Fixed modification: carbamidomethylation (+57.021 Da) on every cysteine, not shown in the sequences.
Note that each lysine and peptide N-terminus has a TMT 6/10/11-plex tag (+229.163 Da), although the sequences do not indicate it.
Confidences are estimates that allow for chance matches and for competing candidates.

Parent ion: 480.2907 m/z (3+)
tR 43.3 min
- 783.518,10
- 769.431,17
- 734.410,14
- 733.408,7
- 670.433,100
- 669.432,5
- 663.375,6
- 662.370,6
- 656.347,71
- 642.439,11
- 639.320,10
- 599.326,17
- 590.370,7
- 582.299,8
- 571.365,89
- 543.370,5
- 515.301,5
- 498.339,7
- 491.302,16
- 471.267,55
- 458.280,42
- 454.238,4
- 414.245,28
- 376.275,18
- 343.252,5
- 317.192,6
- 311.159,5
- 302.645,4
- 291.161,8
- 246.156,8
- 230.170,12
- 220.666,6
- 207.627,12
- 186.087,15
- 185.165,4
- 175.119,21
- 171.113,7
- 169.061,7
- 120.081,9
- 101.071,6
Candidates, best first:
* LDLVIGQGPAAR, secure, 99%
Mods: only the fixed ones
Theoretical neutral mass: 1437.8507 Da
Precursor error: -0.3 ppm
Matched intensity: 81%
Organism: Oceanidesulfovibrio marinus
Observed mass: 1437.850 Da
Interpreted peaks:
101.07	immonium Q
171.11	int IG
175.12	y1
186.09	int GQ
207.63	y4^2
230.17	intact tag
246.16	y2
317.19	y3
343.25	b1
414.25	y4
454.24	y5-NH3
458.28	b2
471.27	y5
543.37	a3
571.37	b3
582.30	y6-NH3
599.33	y6
639.32	y7-NH3
642.44	a4
656.35	y7
670.43	b4
769.43	y8
783.52	b5

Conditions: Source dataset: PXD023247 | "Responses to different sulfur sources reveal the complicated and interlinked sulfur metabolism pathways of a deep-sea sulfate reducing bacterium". The sample was taken from Oceanidesulfovibrio marinus. Sample details: run type: fraction series; strain: CS1; material: cells. Peptides were produced with trypsin as the protease. Instrument: Q Exactive Plus; fragmentation: HCD.